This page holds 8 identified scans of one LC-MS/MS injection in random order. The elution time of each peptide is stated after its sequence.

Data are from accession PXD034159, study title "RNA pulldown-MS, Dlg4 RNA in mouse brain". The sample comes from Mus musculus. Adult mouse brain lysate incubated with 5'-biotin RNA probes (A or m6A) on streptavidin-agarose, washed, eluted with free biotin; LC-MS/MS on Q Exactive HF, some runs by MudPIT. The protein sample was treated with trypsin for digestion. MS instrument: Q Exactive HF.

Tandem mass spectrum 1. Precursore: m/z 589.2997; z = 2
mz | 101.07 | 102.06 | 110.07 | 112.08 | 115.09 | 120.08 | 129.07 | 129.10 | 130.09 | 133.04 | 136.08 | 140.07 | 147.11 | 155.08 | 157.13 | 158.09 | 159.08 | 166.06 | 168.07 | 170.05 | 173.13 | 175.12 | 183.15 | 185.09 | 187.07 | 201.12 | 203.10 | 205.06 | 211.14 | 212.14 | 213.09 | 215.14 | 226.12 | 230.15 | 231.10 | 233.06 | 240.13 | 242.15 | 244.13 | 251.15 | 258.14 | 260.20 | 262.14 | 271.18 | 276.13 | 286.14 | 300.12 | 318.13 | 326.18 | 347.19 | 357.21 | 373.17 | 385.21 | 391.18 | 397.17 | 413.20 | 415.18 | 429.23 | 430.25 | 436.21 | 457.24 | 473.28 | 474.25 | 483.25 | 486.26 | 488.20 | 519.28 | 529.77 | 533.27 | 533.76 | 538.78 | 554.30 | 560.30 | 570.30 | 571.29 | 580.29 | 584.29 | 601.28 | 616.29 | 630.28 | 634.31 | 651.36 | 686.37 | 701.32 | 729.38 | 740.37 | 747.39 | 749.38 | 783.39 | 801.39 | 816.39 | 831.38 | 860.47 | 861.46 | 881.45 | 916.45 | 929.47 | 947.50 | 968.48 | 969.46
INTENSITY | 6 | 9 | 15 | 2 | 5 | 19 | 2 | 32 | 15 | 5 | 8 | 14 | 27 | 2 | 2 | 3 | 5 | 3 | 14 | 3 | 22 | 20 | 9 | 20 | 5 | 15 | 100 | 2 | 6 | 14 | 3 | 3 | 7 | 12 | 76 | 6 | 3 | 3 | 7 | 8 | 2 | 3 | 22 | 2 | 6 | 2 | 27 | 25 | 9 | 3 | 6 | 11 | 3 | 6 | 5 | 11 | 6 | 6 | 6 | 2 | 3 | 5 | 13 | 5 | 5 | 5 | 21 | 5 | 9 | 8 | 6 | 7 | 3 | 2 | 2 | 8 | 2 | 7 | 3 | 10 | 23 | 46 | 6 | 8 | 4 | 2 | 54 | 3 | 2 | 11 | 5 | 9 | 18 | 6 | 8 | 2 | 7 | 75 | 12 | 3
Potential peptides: {"TESILDKEDK": 0.99}
Peaks accounted for: {"102.06": "immonium E", "129.10": "y1-H2O", "130.09": "y1-NH3", "147.11": "y1", "173.13": "internal-SI-CO", "201.12": "internal-SI", "203.10": "a2", "213.09": "b2-H2O", "230.15": "internal-KE-CO", "231.10": "b2", "240.13": "internal-KE-H2O", "244.13": "y2-H2O", "258.14": "internal-KE", "262.14": "y2", "300.12": "b3-H2O", "318.13": "b3", "357.21": "internal-LDK", "373.17": "y3-H2O", "385.21": "b7-H2O²⁺", "391.18": "y3", "413.20": "b4-H2O", "429.23": "internal-SILD", "474.25": "y8²⁺", "486.26": "internal-LDKE", "488.20": "internal-DKED", "519.28": "y4", "529.77": "y9-H2O²⁺", "538.78": "y9²⁺", "580.29": "prec-H2O²⁺", "616.29": "y5-H2O", "634.31": "y5", "729.38": "y6-H2O", "747.39": "y6", "860.47": "y7", "916.45": "b8", "947.50": "y8"}
Elution time: 21.5 minutes

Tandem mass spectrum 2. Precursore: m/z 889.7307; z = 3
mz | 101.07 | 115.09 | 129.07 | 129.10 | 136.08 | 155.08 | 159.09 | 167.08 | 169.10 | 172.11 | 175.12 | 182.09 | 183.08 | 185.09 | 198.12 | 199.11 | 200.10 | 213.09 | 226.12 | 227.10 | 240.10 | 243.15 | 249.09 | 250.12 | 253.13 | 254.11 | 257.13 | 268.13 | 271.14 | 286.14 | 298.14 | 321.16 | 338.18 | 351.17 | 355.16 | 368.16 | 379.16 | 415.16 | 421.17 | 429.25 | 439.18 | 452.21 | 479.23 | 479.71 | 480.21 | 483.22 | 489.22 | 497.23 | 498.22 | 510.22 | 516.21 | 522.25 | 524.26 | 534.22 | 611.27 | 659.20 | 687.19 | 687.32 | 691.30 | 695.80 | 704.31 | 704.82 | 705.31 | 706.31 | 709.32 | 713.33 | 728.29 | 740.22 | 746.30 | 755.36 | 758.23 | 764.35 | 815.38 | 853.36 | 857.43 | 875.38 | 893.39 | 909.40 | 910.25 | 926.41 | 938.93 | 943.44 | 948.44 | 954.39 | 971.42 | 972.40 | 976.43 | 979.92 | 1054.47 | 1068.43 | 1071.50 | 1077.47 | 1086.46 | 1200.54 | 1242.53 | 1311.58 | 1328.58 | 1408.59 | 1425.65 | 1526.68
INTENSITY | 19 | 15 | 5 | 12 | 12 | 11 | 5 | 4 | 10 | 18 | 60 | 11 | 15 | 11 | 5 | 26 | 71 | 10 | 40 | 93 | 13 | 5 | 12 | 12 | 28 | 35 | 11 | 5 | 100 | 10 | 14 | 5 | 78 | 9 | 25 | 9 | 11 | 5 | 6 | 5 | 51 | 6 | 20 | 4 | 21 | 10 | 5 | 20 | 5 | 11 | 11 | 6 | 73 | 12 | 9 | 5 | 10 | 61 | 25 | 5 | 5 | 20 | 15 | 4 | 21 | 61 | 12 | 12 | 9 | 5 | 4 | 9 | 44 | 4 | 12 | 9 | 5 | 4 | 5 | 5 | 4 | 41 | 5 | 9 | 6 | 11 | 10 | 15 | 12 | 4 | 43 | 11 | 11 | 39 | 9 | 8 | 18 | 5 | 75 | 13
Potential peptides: {"QAAPEPDPSTM[Oxidation]TPQEQQQYWYR": 0.99}
Peaks accounted for: {"101.07": "a1", "136.08": "immonium Y", "159.09": "immonium W", "167.08": "internal-PS-H2O", "169.10": "internal-AP", "172.11": "a2", "175.12": "y1", "182.09": "b2-H2O", "183.08": "b2-NH3", "185.09": "internal-PS", "198.12": "internal-PQ-CO", "199.11": "internal-TP", "200.10": "b2", "213.09": "internal-PD", "226.12": "internal-PQ", "227.10": "internal-PE", "243.15": "a3", "249.09": "internal-TM[Oxidation]", "253.13": "b3-H2O", "254.11": "b3-NH3", "257.13": "internal-QQ", "268.13": "internal-PST-H2O", "271.14": "b3", "286.14": "internal-PST", "298.14": "internal-APE", "321.16": "y2-NH3", "338.18": "y2", "351.17": "b4-NH3", "355.16": "internal-PQE", "439.18": "internal-PEPD", "479.23": "b5-H2O", "480.21": "b5-NH3", "483.22": "internal-PQEQ", "497.23": "b5", "498.22": "internal-PDPST", "524.26": "y3", "534.22": "internal-PSTM[Oxidation]T", "687.32": "y4", "691.30": "b7-H2O", "704.82": "y10-NH3²⁺", "709.32": "b7", "713.33": "y10²⁺", "815.38": "y5", "875.38": "b9-H2O", "893.39": "b9", "926.41": "y6-NH3", "943.44": "y6", "971.42": "y15-NH3²⁺", "976.43": "b10-H2O", "1054.47": "y7-NH3", "1071.50": "y7", "1077.47": "y17-NH3²⁺", "1200.54": "y8", "1242.53": "b12", "1311.58": "y9-NH3", "1425.65": "y10"}
Elution time: 38.9 minutes

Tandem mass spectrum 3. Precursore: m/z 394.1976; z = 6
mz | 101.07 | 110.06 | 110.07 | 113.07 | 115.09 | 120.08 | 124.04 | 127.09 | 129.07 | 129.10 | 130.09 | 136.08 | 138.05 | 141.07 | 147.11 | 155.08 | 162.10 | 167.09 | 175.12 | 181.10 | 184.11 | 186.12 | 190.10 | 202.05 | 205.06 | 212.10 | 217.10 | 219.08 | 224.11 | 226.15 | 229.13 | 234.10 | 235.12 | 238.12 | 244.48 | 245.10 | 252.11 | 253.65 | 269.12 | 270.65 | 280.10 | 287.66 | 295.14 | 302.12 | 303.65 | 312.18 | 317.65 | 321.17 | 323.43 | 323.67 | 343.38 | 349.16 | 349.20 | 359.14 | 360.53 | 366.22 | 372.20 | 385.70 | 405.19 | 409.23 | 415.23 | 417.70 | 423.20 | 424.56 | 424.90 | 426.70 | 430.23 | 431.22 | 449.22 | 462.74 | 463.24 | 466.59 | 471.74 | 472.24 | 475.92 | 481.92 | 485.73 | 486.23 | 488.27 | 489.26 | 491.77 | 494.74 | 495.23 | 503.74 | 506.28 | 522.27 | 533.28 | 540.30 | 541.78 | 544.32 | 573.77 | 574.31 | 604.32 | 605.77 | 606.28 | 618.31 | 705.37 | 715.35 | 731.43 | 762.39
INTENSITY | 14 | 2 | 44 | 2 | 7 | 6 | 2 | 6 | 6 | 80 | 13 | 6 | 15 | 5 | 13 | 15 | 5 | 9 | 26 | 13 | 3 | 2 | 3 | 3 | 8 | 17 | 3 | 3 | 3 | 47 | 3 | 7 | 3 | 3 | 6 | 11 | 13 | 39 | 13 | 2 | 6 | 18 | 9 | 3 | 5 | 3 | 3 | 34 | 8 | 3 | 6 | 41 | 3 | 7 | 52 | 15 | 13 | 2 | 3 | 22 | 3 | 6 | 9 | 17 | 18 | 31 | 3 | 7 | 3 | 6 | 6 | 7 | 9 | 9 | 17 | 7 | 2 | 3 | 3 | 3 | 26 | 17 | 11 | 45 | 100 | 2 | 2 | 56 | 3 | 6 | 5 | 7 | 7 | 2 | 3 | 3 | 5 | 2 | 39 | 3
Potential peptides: {"M[Oxidation]PGGPKPGGGPGM[Oxidation]GAPGGHPKPPHR": 0.98}
Peaks accounted for: {"101.07": "internal-GA-CO", "110.07": "immonium H", "127.09": "internal-PG-CO", "129.07": "internal-GA", "155.08": "internal-PG", "175.12": "y1", "181.10": "b2-CH4SO", "205.06": "internal-GM[Oxidation]", "212.10": "internal-PGG", "217.10": "a2", "226.15": "internal-PK", "235.12": "internal-HP", "238.12": "b3-CH4SO", "244.48": "y6³⁺", "245.10": "b2", "252.11": "internal-GGH", "253.65": "y4²⁺", "269.12": "internal-PGGG", "295.14": "b4-CH4SO", "302.12": "b3", "312.18": "y2", "349.16": "internal-PGGH", "359.14": "b4", "360.53": "y10³⁺", "366.22": "y6²⁺", "409.23": "y3", "417.70": "b10-H2O²⁺", "423.20": "internal-PGGGPG", "426.70": "b10²⁺", "488.27": "y4-H2O", "489.26": "y4-NH3", "491.77": "y9²⁺", "494.74": "b12-H2O²⁺", "495.23": "b12-NH3²⁺", "503.74": "b12²⁺", "506.28": "y4", "540.30": "y10²⁺", "574.31": "internal-PGGHPK", "604.32": "y12²⁺", "605.77": "b14²⁺", "731.43": "y6"}
Elution time: 15.9 minutes

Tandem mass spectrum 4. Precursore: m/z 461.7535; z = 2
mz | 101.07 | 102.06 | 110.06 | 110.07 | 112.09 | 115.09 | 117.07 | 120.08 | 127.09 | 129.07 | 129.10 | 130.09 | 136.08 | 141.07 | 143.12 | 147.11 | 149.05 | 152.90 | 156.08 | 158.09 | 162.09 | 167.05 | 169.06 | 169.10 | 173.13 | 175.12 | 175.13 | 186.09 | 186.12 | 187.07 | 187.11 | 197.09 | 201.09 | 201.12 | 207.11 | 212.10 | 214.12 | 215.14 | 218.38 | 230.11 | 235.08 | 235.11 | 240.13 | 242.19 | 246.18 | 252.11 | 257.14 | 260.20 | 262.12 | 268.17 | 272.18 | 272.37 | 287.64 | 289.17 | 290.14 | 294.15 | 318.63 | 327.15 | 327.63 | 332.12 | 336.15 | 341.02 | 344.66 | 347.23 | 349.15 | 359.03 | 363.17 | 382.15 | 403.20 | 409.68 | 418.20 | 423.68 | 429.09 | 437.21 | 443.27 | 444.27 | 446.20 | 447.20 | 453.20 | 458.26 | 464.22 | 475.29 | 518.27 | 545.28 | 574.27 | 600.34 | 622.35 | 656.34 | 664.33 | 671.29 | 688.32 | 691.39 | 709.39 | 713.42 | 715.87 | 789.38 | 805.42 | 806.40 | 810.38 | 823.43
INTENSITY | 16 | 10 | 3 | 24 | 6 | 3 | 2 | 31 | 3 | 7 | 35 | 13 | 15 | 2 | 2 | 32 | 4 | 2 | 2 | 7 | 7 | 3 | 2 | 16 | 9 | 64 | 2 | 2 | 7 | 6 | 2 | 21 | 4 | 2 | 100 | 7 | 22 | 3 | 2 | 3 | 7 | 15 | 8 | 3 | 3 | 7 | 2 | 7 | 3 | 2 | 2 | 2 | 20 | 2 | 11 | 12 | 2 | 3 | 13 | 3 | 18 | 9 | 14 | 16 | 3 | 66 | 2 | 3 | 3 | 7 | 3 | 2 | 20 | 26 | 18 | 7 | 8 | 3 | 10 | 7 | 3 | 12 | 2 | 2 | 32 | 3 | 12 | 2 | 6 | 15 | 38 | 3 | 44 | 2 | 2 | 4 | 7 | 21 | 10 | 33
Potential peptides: {"VNSFQTVK": 0.99}
Peaks accounted for: {"101.07": "immonium Q", "120.08": "immonium F", "129.10": "y1-H2O", "130.09": "y1-NH3", "147.11": "y1", "186.12": "a2", "197.09": "b2-NH3", "214.12": "b2", "246.18": "y2", "347.23": "y3", "349.15": "internal-NSF", "458.26": "y4-NH3", "475.29": "y4", "622.35": "y5", "709.39": "y6", "805.42": "y7-H2O", "806.40": "y7-NH3", "823.43": "y7"}
Elution time: 22.6 minutes

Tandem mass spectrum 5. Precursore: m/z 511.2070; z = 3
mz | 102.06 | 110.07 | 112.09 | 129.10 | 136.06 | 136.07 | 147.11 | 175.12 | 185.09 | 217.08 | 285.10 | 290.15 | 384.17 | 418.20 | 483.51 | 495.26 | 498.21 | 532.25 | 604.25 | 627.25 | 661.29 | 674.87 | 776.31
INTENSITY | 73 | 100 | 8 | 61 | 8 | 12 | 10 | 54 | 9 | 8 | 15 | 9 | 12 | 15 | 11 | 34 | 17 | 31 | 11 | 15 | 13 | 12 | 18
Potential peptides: {"HM[Oxidation]VNEEDENQDR": 0.99}
Peaks accounted for: {"102.06": "immonium E", "110.07": "immonium H", "112.09": "immonium R-NH3", "175.12": "y1", "285.10": "b2", "290.15": "y2", "384.17": "b3", "418.20": "y3", "498.21": "b4", "532.25": "y4", "627.25": "b5", "661.29": "y5", "776.31": "y6"}
Elution time: 13.4 minutes

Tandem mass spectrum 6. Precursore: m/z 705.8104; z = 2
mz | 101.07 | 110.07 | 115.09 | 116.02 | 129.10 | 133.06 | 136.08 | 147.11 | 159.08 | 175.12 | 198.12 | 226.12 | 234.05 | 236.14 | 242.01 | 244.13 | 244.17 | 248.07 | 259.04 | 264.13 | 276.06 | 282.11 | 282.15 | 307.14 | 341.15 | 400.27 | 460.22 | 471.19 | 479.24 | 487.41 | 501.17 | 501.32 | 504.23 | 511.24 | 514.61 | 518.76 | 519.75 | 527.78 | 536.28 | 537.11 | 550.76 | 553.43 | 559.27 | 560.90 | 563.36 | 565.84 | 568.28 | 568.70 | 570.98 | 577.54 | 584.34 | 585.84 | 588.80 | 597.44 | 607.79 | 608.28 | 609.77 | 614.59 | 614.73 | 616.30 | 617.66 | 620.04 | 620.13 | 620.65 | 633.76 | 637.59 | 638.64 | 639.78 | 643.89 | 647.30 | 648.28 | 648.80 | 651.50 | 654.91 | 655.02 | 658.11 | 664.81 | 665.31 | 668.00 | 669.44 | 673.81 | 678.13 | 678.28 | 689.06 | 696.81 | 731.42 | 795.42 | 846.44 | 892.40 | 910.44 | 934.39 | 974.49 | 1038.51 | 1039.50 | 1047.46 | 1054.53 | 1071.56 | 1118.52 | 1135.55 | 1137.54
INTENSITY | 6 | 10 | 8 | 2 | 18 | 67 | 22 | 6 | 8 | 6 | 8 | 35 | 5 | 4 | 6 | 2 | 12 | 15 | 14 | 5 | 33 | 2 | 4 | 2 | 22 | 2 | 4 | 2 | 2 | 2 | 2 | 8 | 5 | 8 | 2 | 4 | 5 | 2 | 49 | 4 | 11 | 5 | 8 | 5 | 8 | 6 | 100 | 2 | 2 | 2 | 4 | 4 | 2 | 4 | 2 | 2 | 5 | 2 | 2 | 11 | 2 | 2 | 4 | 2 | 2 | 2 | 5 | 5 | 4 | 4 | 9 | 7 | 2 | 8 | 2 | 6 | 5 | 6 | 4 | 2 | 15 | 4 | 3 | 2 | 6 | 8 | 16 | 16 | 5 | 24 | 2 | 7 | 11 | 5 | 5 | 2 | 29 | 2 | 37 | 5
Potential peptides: {"DC[Carbamidomethyl]PQDFM[Oxidation]TRPK": 0.99}
Peaks accounted for: {"101.07": "immonium Q", "129.10": "y1-H2O", "147.11": "y1", "244.17": "y2", "248.07": "a2", "276.06": "b2", "341.15": "internal-PQD", "400.27": "y3", "501.17": "b4", "501.32": "y4", "511.24": "y8-NH3²⁺", "519.75": "y8²⁺", "536.28": "y9-CH4SO²⁺", "559.27": "y9-H2O²⁺", "568.28": "y9²⁺", "639.78": "y10-NH3²⁺", "673.81": "prec-CH4SO²⁺", "696.81": "prec-H2O²⁺", "731.42": "y6-CH4SO", "795.42": "y6", "846.44": "y7-CH4SO", "910.44": "y7", "1071.56": "y9-CH4SO", "1118.52": "y9-NH3", "1135.55": "y9"}
Elution time: 20.3 minutes

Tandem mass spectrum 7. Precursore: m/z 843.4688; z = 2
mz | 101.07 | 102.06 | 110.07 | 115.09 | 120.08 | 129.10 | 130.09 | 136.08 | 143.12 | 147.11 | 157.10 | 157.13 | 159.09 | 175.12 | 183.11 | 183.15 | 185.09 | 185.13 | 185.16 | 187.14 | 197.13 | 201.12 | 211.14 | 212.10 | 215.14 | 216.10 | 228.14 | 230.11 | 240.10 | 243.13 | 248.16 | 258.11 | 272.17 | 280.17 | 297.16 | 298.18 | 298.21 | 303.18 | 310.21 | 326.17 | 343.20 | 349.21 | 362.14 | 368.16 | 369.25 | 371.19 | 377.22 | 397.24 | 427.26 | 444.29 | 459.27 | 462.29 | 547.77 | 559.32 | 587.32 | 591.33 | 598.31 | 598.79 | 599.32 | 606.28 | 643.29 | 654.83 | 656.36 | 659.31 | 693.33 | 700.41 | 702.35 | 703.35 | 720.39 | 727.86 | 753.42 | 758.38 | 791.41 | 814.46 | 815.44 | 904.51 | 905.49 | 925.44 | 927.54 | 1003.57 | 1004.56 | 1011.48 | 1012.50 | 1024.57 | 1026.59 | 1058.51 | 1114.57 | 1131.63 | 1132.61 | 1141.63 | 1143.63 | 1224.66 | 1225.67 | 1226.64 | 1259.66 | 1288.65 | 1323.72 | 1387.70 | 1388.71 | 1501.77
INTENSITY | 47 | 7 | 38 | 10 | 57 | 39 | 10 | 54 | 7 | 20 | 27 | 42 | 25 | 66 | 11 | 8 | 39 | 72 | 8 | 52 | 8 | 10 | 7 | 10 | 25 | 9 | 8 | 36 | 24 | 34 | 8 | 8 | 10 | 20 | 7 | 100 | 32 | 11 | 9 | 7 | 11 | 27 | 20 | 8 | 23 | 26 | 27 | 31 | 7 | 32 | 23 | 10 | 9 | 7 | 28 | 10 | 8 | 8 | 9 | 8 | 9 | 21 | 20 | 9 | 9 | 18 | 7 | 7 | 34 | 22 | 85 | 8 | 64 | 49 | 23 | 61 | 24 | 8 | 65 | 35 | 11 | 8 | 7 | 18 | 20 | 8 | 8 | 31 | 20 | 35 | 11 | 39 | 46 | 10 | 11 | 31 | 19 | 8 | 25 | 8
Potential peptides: {"AILEQQVLAEELTTK": 0.99}
Peaks accounted for: {"101.07": "immonium Q", "102.06": "immonium E", "129.10": "y1-H2O", "130.09": "y1-NH3", "147.11": "y1", "157.13": "a2", "185.13": "b2", "248.16": "y2", "298.21": "b3", "349.21": "y3", "371.19": "internal-LEQ", "427.26": "b4", "444.29": "y4-H2O", "462.29": "y4", "591.33": "y5", "703.35": "y6-NH3", "720.39": "y6", "791.41": "y7", "904.51": "y8", "1003.57": "y9", "1131.63": "y10", "1224.66": "b11", "1225.67": "b11 M+1", "1259.66": "y11", "1388.71": "y12"}
Elution time: 54.0 minutes

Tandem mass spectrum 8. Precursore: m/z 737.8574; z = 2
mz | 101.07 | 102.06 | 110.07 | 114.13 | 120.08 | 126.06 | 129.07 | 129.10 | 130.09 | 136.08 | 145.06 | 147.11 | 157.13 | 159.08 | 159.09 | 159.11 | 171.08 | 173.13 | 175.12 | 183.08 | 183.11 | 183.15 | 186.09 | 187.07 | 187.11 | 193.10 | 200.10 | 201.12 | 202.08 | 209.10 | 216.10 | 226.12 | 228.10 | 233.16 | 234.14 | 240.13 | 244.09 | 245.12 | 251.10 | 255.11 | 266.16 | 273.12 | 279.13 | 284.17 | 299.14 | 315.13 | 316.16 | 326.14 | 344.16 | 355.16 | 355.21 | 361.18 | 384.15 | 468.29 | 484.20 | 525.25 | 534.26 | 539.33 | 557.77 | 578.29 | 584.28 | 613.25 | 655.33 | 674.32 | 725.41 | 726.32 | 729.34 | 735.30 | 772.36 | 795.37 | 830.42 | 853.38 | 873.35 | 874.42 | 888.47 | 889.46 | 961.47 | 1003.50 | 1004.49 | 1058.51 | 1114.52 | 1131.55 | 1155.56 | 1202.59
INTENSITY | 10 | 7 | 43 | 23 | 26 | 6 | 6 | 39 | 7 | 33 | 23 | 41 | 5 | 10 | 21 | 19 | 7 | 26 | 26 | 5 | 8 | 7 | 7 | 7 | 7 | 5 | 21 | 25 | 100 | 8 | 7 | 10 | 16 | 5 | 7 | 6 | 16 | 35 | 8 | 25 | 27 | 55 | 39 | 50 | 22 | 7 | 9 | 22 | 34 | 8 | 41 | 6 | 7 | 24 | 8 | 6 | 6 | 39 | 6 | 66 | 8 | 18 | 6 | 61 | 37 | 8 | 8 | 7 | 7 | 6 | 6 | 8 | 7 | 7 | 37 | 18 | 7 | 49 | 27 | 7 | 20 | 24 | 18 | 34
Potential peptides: {"SGGAAQDYWALAHK": 0.99}
Peaks accounted for: {"101.07": "immonium Q", "110.07": "immonium H", "129.07": "internal-GA", "129.10": "y1-H2O", "130.09": "y1-NH3", "136.08": "immonium Y", "145.06": "b2", "147.11": "y1", "159.09": "immonium W", "186.09": "internal-GGA", "200.10": "internal-AQ", "202.08": "b3", "209.10": "internal-AH", "216.10": "internal-QD-CO", "244.09": "internal-QD", "245.12": "a4", "255.11": "b4-H2O", "266.16": "y2-H2O", "273.12": "b4", "284.17": "y2", "315.13": "internal-AQD", "316.16": "a5", "326.14": "b5-H2O", "344.16": "b5", "355.21": "y3", "468.29": "y4", "539.33": "y5", "557.77": "y9-NH3²⁺", "725.41": "y6", "729.34": "prec-NH3²⁺", "888.47": "y7", "1003.50": "y8", "1114.52": "y9-NH3", "1131.55": "y9", "1202.59": "y10"}
Elution time: 37.0 minutes